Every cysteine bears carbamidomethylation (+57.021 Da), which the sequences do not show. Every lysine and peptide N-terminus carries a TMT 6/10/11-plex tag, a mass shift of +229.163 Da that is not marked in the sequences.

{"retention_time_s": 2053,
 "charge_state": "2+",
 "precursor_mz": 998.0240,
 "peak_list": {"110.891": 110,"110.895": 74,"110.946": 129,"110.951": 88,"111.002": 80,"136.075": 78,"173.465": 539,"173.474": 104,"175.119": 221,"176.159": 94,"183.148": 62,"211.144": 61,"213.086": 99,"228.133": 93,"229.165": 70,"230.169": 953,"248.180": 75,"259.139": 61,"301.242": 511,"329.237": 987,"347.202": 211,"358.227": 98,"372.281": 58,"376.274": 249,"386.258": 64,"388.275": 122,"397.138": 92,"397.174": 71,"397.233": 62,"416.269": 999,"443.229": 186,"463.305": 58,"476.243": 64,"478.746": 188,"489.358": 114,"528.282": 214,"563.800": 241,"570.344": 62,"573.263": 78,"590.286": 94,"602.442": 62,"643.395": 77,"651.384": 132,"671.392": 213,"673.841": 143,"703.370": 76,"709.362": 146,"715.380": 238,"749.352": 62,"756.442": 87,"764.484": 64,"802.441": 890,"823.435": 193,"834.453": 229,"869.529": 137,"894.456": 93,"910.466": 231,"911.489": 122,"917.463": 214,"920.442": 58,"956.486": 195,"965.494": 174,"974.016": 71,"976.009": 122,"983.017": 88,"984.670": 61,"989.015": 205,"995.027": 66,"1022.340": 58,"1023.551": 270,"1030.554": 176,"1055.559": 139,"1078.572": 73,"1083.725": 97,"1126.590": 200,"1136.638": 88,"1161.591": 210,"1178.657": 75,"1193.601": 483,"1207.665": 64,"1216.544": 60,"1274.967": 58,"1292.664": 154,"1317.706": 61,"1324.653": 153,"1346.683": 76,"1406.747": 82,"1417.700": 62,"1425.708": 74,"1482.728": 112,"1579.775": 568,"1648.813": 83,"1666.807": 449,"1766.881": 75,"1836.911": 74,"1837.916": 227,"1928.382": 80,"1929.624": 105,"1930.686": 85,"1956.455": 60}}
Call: VSPGTYMIDVLNEATR
Estimated confidence: secure, 99%
Other candidates: nothing close
Modifications: only the fixed ones
Elemental formula: C84[13C]4H144N21[15N]O28S
Bonds covered: 14 of 15
Peak labels: imm Y (136.075), y1 (175.119), LN internal (228.133), cleaved tag (230.169), y2-NH3 (259.139), a1 (301.242), b1 (329.237), y3 (347.202), a2 (388.275), b2 (416.269), y4 (476.243), b4 (570.344), y5-NH3 (573.263), y5 (590.286), a5 (643.395), b5 (671.392), y6 (703.370), y7 (802.441), b6 (834.453), y8 (917.463), b7 (965.494), precursor-H2O^2 (989.015), y9 (1030.554), b8 (1078.572), y10 (1161.591), b9 (1193.601), b10 (1292.664), y11 (1324.653), y12 (1425.708), y13 (1482.728), y14 (1579.775), y15 (1666.807)

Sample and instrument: Derived from Thermochaetoides thermophila. Conditions of this sample: strain: CGMCC 3.17990; material: mycelium; medium: CCM medium; time: 3 days growth; temperature: 30, 50 and 55 °C mixed in one TMT set; fraction: 11. The protease here was trypsin. Instrument: Q Exactive Plus, HCD.